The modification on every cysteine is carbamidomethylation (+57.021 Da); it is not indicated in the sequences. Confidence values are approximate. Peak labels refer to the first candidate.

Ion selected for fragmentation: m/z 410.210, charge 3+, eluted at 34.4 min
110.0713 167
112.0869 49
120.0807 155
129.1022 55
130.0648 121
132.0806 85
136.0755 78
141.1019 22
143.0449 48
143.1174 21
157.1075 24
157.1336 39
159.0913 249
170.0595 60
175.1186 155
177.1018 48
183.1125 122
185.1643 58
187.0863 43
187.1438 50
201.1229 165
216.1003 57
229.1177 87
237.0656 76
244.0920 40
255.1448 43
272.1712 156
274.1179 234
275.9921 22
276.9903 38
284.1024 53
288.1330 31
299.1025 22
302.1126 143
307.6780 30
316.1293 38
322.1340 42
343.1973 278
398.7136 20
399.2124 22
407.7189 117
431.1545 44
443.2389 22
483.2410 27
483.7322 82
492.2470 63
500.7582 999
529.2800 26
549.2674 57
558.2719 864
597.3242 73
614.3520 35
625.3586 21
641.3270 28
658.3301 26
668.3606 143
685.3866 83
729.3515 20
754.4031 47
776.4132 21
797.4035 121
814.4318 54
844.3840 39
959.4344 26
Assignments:
m/z 112.0869: Imm-R-NH3
m/z 157.1075: y1-H2O+
m/z 159.0913: Imm-W
m/z 175.1186: y1+
m/z 201.1229: a2+
m/z 229.1177: b2+
m/z 255.1448: y2-NH3+
m/z 272.1712: y2+
m/z 274.1179: internal DW-CO
m/z 288.1330: internal WE-CO
m/z 302.1126: internal DW
m/z 307.6780: y4++
m/z 316.1293: internal WE
m/z 343.1973: y5++
m/z 398.7136: y6-H2O++
m/z 407.7189: y6++
m/z 431.1545: internal DWE
m/z 492.2470: y7-NH3++
m/z 500.7582: y7++
m/z 549.2674: y8-H2O++
m/z 558.2719: y8++
m/z 597.3242: y4-NH3+
m/z 614.3520: y4+
m/z 668.3606: y5-NH3+
m/z 685.3866: y5+
m/z 797.4035: y6-NH3+
m/z 814.4318: y6+
Assignment: IDWEAWRPR - fairly confident
Theoretical neutral mass: 1227.6149 Da
Backbone bonds with an ion: 7 of 8
Measured neutral mass: 1227.608 Da
Order not fixed by the main ion series: W6-R7

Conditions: Organism(s): Homo sapiens. Conditions of this sample: material: urine; clinical group: healthy; extract: protein fraction (ultrafiltration retentate, digested); fraction: fraction 7-9; method: LC-MS/MS, Q Exactive. Fragmented using HCD.